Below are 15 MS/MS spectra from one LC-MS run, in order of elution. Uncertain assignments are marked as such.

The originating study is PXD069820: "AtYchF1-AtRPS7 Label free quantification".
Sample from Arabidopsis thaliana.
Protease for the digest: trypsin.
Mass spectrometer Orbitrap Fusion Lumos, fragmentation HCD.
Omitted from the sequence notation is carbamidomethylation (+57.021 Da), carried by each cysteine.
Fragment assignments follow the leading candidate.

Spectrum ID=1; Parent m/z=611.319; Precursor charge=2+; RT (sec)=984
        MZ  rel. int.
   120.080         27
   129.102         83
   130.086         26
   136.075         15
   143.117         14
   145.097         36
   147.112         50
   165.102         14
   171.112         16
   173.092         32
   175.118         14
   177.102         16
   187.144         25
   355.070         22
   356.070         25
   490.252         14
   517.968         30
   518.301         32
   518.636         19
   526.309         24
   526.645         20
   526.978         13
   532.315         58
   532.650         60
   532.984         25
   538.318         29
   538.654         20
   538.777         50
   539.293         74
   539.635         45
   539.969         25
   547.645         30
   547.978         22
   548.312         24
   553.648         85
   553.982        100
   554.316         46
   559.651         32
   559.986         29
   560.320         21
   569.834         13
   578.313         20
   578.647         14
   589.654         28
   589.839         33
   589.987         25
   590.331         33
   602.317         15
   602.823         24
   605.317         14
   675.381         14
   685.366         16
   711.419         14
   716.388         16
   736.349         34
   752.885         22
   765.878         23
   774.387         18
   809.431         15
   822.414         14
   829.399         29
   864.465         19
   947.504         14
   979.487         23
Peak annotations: none
Interpretation: no peptide assigned
Neutral mass: 1220.623 Da

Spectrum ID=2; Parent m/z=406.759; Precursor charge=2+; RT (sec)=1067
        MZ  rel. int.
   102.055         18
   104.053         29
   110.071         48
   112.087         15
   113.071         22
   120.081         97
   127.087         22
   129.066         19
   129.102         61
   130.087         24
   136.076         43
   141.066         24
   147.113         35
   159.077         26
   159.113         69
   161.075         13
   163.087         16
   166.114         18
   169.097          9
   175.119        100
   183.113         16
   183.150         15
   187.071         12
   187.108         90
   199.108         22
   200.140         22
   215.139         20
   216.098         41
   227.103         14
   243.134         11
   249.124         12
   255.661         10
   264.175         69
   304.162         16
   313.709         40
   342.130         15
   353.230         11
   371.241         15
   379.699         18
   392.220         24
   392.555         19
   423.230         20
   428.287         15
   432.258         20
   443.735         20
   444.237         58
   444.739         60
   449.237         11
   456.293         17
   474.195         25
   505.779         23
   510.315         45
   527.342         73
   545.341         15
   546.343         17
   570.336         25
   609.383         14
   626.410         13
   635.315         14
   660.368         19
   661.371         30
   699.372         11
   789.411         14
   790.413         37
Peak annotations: none
Interpretation: no reliable match
Neutral mass: 811.503 Da

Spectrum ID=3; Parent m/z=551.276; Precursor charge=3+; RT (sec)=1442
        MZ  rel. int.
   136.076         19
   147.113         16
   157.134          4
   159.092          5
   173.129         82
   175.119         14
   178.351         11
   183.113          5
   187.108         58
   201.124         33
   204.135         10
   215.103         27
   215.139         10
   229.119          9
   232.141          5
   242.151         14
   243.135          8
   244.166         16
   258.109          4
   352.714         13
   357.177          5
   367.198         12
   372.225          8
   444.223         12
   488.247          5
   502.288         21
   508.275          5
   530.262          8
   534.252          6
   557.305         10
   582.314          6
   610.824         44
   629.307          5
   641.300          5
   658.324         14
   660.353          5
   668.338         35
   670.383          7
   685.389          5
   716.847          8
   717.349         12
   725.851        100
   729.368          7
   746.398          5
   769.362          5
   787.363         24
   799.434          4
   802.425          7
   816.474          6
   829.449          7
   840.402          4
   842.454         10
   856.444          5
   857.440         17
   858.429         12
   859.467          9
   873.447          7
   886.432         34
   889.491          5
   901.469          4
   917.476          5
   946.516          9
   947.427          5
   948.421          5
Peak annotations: none
Interpretation: no reliable match
Neutral mass: 1650.806 Da

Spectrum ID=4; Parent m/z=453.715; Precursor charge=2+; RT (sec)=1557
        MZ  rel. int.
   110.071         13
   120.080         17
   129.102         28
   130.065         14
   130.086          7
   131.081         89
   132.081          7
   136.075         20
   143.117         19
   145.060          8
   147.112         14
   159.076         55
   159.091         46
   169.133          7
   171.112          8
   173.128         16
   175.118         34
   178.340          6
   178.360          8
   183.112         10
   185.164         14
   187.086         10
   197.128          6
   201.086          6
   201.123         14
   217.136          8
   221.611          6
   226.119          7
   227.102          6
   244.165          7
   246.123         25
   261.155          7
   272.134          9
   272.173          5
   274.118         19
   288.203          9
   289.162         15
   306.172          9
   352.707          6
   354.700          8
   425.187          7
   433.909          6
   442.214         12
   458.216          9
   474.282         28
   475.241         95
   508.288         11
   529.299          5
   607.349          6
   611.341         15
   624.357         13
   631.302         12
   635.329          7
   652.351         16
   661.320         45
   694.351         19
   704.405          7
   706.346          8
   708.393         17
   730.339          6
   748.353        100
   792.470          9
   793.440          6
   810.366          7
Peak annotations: 131.081: a2; 159.076: b2; 159.091: Imm-W; 175.118: y1; 246.123: internal-SW-CO; 272.134: y2-NH3; 274.118: internal-SW; 289.162: y2; 458.216: y3-NH3; 475.241: y3; 661.320: y4; 730.339: y5-H2O; 748.353: y5
Interpretation: SASWWNR (fairly confident, 90%)
PTMs: none
Taxon: Arabidopsis thaliana
Neutral mass: 905.415 Da
Stretches of unproven order: S1-A2

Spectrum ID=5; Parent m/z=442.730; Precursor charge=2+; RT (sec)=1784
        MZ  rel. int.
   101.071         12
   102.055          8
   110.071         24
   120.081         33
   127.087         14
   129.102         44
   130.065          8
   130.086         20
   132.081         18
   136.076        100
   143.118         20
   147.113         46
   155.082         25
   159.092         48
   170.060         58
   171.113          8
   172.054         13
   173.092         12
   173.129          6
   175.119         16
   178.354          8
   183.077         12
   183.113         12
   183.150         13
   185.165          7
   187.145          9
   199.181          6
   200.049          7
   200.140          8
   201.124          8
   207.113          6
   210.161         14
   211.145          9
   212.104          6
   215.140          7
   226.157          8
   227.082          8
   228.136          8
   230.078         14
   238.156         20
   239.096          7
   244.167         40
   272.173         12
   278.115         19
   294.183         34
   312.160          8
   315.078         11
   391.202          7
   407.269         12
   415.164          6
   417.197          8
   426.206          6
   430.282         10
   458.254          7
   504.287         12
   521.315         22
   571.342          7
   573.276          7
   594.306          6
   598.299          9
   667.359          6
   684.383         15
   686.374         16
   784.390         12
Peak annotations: 102.055: a1; 120.081: Imm-F; 129.102: y1-H2O; 130.086: y1-NH3; 136.076: Imm-Y; 147.113: y1; 173.092: a2; 183.077: b2-H2O; 294.183: y2; 391.202: internal-YNL; 407.269: y3; 504.287: y4-NH3; 521.315: y4; 573.276: b5-H2O; 667.359: y5-NH3; 684.383: y5
Interpretation: EAYNLFK (fairly confident, 95%)
PTMs: none
Neutral mass: 883.445 Da
Stretches of unproven order: E1-A2

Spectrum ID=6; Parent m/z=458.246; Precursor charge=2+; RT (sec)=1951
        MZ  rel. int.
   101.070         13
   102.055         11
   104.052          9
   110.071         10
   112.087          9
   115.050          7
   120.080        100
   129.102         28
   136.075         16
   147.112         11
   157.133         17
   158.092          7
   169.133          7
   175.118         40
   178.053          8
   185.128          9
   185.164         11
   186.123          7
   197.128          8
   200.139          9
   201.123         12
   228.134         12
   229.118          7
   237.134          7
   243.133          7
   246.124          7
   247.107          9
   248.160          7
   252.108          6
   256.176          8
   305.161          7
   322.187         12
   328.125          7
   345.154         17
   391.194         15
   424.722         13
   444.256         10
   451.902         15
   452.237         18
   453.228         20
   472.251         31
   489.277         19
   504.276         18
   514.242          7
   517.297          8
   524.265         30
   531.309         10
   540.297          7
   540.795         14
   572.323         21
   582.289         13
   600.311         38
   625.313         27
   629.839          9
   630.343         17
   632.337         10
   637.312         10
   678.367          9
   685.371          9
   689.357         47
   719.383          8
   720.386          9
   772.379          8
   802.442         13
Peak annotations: none
Interpretation: unidentified
Neutral mass: 914.477 Da

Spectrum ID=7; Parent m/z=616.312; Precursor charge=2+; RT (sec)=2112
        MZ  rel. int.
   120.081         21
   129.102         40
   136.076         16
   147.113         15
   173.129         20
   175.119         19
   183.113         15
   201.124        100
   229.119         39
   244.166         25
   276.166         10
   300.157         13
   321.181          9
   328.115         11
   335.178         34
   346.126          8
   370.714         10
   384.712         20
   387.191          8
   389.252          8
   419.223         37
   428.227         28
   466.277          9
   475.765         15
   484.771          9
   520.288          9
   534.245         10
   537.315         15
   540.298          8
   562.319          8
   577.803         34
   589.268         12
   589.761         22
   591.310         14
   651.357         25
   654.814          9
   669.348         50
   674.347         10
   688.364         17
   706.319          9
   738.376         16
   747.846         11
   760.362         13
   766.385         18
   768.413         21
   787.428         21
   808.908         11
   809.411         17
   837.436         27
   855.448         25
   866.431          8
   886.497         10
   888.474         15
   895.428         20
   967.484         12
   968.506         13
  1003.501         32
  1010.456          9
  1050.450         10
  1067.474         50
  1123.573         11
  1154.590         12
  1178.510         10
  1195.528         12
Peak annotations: 175.119: y1; 328.115: b3-H2O; 346.126: b3; 674.347: y5; 787.428: y6; 886.497: y7
Interpretation: DTEVLEQIER (leaning, 75%)
Neutral mass: 1230.609 Da

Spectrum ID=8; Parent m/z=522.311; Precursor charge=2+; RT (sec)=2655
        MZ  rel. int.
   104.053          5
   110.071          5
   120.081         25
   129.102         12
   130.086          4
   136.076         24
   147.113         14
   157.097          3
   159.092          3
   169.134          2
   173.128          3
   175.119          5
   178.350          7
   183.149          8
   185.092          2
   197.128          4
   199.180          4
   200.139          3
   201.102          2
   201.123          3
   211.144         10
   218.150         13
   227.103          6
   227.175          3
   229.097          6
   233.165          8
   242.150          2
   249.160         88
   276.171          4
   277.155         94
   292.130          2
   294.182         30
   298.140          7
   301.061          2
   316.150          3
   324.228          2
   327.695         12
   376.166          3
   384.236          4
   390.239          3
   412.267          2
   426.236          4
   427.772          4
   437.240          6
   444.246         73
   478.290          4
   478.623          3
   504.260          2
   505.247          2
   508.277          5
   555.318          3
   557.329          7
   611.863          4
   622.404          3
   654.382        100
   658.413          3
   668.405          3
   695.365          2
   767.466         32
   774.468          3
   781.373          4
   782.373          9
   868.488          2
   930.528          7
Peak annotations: 129.102: y1-H2O; 130.086: y1-NH3; 136.076: Imm-Y; 147.113: y1; 183.149: internal-IP-CO; 200.139: y2-H2O; 201.123: y2-NH3; 211.144: internal-IP; 218.150: y2; 227.103: internal-PE; 249.160: a2; 277.155: b2; 298.140: internal-PEA; 324.228: internal-IPL; 327.695: y6^2; 384.236: y7^2; 390.239: b3; 426.236: y4-H2O; 437.240: internal-PLPE; 444.246: y4; 508.277: internal-PLPEA; 557.329: y5; 654.382: y6; 767.466: y7; 930.528: y8
Interpretation: IYIPLPEAK (fairly confident, 95%)
PTMs: none
Taxon: Arabidopsis thaliana
Neutral mass: 1042.607 Da
Stretches of unproven order: P6-E7

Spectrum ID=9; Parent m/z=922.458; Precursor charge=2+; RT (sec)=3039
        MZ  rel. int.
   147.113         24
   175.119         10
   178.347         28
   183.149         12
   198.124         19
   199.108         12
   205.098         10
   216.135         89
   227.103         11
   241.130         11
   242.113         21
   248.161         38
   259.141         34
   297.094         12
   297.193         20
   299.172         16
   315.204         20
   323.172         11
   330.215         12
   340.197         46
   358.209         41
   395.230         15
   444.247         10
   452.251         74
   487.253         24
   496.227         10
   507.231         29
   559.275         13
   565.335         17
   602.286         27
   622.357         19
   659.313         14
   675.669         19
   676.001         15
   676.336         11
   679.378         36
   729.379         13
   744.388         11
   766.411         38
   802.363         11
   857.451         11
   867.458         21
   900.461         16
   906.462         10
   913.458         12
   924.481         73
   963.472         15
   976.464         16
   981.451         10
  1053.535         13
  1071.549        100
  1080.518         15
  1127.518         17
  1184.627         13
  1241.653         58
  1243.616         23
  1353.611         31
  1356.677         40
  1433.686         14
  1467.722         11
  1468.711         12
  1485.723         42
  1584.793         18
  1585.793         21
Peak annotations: none
Interpretation: unknown
Neutral mass: 1842.901 Da

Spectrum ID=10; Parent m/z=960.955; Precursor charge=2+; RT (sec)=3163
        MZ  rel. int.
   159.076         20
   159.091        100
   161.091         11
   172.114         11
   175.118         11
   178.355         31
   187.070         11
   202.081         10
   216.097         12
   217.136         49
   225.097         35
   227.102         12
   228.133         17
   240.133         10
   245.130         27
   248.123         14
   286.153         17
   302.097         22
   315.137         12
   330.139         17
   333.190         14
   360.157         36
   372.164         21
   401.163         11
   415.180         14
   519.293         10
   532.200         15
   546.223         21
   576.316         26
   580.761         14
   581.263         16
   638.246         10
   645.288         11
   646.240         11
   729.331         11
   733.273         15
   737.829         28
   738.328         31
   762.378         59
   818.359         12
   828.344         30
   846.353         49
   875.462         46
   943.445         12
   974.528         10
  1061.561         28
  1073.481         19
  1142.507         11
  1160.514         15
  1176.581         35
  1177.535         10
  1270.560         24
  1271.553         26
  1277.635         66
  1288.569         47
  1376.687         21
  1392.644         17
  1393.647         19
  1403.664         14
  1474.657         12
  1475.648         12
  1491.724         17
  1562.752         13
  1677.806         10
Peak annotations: 159.091: Imm-W; 175.118: y1; 1061.561: y8; 1176.581: y9; 1277.635: y10; 1392.644: b11; 1393.647: b11 iso1
Interpretation: EWWAATDEKFQAWPR (doubtful, 35%)
Neutral mass: 1919.895 Da

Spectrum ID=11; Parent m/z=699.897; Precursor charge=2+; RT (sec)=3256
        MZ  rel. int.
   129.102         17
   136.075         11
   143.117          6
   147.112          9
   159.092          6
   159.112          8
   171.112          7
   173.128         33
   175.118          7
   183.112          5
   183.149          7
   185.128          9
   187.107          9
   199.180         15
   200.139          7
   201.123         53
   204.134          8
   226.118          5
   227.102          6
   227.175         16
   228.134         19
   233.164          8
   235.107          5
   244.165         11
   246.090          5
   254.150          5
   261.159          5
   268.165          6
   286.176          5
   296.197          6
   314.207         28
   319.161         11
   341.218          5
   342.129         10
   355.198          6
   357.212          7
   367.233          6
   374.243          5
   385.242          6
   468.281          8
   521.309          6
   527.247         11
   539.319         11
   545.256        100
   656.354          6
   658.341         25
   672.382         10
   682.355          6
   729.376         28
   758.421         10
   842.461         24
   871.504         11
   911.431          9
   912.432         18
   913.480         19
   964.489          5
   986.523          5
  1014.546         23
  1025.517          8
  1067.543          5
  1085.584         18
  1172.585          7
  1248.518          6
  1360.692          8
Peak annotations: none
Interpretation: no confident match
Neutral mass: 1397.779 Da

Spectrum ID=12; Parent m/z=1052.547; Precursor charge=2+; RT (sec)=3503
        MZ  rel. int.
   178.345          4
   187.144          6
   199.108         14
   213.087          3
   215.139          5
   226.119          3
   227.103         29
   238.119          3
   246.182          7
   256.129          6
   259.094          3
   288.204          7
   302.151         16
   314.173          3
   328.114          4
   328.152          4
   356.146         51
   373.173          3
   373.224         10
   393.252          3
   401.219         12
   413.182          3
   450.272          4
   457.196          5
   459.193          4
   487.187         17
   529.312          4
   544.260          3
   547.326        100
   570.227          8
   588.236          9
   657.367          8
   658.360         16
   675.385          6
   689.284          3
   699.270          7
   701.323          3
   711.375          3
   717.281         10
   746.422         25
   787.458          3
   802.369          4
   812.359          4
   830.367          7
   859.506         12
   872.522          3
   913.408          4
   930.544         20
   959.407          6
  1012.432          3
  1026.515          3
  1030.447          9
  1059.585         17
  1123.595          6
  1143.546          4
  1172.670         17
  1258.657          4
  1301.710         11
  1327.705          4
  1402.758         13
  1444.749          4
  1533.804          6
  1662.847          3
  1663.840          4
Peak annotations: none
Interpretation: unassigned
Neutral mass: 2103.079 Da

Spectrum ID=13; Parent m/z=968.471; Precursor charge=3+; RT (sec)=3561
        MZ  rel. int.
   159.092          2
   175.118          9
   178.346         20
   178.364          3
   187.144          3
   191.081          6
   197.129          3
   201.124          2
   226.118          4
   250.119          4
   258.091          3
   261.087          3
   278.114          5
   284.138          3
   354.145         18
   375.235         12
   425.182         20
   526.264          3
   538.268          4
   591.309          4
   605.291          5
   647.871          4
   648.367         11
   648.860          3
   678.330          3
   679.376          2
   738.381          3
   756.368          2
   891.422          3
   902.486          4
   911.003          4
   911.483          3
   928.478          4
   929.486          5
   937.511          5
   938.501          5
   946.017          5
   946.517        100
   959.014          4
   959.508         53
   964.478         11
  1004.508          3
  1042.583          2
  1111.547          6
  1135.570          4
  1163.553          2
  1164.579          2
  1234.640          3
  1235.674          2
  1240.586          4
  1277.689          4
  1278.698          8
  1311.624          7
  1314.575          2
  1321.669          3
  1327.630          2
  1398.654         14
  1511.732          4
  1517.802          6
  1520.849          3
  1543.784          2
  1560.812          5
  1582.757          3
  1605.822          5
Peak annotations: none
Interpretation: no reliable match
Neutral mass: 2902.391 Da

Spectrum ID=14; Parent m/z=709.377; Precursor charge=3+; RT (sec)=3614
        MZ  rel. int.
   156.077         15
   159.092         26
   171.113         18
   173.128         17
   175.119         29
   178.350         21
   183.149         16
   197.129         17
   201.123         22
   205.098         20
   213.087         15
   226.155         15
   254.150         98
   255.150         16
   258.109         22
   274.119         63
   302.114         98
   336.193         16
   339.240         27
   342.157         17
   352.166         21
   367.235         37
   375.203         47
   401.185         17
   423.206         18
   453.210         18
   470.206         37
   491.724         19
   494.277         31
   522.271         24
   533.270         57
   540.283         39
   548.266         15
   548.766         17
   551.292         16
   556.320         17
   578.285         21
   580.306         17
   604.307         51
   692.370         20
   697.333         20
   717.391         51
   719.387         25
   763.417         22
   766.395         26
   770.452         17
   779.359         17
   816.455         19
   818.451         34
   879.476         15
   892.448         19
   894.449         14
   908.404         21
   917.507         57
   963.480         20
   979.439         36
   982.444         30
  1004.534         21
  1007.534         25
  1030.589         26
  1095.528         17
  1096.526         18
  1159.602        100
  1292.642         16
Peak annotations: none
Interpretation: not identified
Neutral mass: 2125.109 Da
A peptide near this m/z would explain some peaks: HLSDPFGNNLLTVIAGTAER, 3+, precursor 709.04. Ions: 175.119: y1; 453.210: b4; 533.270: y5; 604.307: y6; 697.333: b6; 717.391: y7; 816.455: y8; 917.507: y9; 982.444: b9; 1030.589: y10; 1095.528: b10

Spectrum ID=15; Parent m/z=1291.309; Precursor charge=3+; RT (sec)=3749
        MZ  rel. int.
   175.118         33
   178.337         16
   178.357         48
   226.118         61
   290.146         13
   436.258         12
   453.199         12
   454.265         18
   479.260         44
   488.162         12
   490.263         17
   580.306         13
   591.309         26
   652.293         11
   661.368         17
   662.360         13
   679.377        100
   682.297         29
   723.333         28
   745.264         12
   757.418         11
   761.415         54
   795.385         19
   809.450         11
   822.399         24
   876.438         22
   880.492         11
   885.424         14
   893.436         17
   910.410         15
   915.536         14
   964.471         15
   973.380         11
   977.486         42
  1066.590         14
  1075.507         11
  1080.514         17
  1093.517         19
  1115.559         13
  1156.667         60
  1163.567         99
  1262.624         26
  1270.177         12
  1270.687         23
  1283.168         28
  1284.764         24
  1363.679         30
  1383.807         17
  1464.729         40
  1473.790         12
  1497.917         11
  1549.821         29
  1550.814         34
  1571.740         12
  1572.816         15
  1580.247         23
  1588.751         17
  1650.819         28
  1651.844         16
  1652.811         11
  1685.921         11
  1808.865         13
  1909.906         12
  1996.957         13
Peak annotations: none
Interpretation: no reliable match
Neutral mass: 3870.905 Da